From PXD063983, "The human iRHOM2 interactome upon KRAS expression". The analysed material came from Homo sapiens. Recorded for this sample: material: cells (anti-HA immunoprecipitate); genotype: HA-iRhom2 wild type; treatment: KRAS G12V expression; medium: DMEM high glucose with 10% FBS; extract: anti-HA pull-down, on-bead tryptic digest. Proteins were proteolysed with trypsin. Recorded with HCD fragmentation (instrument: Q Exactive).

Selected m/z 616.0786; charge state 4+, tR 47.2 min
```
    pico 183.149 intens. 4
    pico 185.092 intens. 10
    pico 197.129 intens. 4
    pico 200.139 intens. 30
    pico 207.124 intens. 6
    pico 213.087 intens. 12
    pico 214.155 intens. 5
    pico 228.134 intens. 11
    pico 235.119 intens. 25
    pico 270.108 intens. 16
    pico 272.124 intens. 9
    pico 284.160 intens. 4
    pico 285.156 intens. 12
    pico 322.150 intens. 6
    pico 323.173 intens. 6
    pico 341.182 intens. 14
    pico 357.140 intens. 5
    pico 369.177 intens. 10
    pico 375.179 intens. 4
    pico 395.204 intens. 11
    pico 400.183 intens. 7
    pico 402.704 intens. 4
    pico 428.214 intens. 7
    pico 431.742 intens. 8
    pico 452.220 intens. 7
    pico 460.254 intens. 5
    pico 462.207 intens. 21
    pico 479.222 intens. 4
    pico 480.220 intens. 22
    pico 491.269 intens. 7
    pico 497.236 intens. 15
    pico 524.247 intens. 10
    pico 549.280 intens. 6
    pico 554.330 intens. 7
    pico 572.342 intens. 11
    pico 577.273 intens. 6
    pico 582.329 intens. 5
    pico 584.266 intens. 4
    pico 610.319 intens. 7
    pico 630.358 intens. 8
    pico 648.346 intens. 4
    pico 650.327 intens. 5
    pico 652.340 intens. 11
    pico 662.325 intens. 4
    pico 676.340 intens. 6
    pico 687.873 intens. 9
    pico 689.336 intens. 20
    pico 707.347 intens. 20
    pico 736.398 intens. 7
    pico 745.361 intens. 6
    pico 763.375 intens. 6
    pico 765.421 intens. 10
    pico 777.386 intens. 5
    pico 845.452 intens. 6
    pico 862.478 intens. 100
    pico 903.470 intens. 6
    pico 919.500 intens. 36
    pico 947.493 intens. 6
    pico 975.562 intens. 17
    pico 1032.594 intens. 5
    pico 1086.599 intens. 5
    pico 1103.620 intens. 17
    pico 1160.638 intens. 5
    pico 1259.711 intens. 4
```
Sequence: [+57.0215]-GIPHSASPVSPDGVQIPLKEYGR - 55%; else GIPH[+57.0215]SASPVSPDGVQIPLKEYGR - 10%; else something unlisted - 35%
The peaks do not settle the modification site.
Interpreted peaks under the best match: 185.092 (SP internal) | 197.129 (PV internal) | 200.139 (a2) | 207.124 (PH-CO internal) | 213.087 (PD internal) | 228.134 (b2) | 235.119 (PH internal) | 270.108 (PDG internal) | 272.124 (DGV internal) | 284.160 (SPV internal) | 285.156 (GVQ internal) | 322.150 (PHS internal) | 357.140 (SPDG internal) | 369.177 (PDGV internal) | 395.204 (y3) | 400.183 (DGVQ internal) | 402.704 (b8++) | 431.742 (y7++) | 480.220 (PHSAS internal) | 491.269 (y13+++) | 497.236 (PDGVQ internal) | 524.247 (y4) | 549.280 (b5) | 577.273 (PHSASP internal) | 610.319 (PDGVQI internal) | 630.358 (y11++) | 652.340 (y5) | 687.873 (y12++) | 689.336 (b7-H2O) | 707.347 (b7) | 736.398 (y13++) | 765.421 (y6) | 845.452 (y7-NH3) | 862.478 (y7) | 903.470 (b9) | 975.562 (y8) | 1086.599 (y9-NH3) | 1103.620 (y9) | 1259.711 (y11)